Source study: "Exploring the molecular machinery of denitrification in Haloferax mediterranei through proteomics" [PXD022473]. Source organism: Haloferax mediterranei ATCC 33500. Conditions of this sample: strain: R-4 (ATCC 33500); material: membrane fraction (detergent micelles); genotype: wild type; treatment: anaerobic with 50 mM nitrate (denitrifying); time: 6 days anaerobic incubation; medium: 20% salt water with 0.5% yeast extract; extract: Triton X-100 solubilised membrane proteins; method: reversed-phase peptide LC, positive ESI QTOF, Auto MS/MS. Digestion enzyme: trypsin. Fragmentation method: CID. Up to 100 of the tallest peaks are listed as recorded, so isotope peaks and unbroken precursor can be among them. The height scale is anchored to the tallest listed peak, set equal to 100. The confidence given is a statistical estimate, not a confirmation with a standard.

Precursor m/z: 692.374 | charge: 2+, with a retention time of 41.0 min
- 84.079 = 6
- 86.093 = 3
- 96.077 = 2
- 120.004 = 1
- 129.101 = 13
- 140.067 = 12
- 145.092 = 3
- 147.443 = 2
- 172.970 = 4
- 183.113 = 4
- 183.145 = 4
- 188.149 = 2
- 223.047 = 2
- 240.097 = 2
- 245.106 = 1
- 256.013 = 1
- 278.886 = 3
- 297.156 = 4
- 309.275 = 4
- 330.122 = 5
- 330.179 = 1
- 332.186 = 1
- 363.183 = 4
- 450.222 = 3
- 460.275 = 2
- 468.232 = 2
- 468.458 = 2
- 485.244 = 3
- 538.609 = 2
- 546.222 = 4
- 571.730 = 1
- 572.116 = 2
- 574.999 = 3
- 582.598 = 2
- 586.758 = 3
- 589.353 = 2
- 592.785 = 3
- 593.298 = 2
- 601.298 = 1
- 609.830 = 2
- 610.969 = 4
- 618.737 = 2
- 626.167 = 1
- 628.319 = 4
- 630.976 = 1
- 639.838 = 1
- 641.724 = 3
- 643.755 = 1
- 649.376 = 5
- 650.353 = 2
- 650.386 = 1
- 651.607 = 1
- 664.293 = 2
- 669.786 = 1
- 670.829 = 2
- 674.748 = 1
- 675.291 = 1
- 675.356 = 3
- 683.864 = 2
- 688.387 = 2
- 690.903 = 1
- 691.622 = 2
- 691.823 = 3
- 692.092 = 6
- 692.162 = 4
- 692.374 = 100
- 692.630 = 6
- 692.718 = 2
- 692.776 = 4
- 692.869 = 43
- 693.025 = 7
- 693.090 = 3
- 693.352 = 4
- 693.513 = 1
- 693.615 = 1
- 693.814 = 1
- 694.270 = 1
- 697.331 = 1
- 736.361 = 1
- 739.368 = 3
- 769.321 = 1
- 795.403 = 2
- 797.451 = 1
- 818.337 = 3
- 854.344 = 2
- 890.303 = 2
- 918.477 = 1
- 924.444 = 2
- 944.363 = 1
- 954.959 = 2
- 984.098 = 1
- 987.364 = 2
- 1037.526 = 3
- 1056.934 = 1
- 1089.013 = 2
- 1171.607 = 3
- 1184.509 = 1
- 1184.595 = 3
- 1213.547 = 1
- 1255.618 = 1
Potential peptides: {"KAFLEVDDYKR": "90%"}
Mods: none
Formula: C63H98N16O19
Source protein: Phosphoesterase (hflC, I3R2N0)
Stretches of unproven order: V6-R11
Fragment assignments:
| m/z | ion |
|---|---|
| 795.40 | y(6) |
| 924.44 | y(7) +E |
| 1037.53 | y(8) +L |
| 1184.60 | y(9) +F |
| 1255.62 | y(10) +A |
| 628.32 | y(10)++ |
| 183.11 | b(2)-NH3 |
| 330.18 | b(3)-NH3 |
| 683.86 | parent-NH3++ |